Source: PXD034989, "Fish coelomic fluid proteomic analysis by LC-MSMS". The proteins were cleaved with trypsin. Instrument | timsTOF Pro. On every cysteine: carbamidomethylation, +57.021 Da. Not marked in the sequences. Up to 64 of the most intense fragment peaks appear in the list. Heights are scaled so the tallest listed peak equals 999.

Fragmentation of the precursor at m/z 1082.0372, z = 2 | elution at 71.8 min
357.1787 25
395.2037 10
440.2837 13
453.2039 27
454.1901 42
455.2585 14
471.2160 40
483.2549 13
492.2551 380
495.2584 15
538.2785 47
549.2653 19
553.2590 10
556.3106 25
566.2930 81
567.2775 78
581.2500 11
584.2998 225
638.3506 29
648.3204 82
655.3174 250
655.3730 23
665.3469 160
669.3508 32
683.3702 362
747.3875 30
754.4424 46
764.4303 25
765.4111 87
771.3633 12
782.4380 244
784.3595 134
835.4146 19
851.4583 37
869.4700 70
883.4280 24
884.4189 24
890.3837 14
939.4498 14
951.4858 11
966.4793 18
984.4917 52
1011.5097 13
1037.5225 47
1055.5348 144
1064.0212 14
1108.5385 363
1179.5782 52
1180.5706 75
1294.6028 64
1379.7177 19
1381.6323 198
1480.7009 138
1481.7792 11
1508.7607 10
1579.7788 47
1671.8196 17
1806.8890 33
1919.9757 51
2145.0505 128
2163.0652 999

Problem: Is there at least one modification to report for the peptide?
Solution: No modification to report.

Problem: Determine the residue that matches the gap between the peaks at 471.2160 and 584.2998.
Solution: The observed gap, 113.0838, agrees with the residue mass of leucine or isoleucine (L/I), 113.0841.

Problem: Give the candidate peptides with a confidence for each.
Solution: ENINLVVSDAPQVEYPGYR
Confidence: 99%
Other candidates: none close

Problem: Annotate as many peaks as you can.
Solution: y3 at 395.20, y4 at 492.26, y5 at 655.32, y6 at 784.36, y7 at 883.43, y9 at 1108.54, y10 at 1179.58, y11 at 1294.60, y12 at 1381.63, y13 at 1480.70, y14 at 1579.78, y16 at 1806.89, y17 at 1919.98, b3 at 357.18, b4 at 471.22, b5 at 584.30, b6 at 683.37, b7 at 782.44, b8 at 869.47, b9 at 984.49, b10 at 1055.53, b13 at 1379.72, b14 at 1508.76, b15 at 1671.82, y17-H2O++ at 951.49, b4-H2O at 453.20, b4-NH3 at 454.19, b5-H2O at 566.29, b5-NH3 at 567.28, b7-H2O at 764.43, b7-NH3 at 765.41, b8-H2O at 851.46, b9-H2O at 966.48, b10-H2O at 1037.52, a5 at 556.31, a6 at 655.37, a7 at 754.44, precursor at 2163.07, int INLV at 440.28, int NINL at 455.26

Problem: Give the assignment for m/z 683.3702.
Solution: The peak at m/z 683.3702 is the ion b6, which here means the first 6 residues (ENINLV), charge 1+.

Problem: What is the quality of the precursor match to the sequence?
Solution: Theoretical m/z 1082.0395; mass error -2.1 ppm.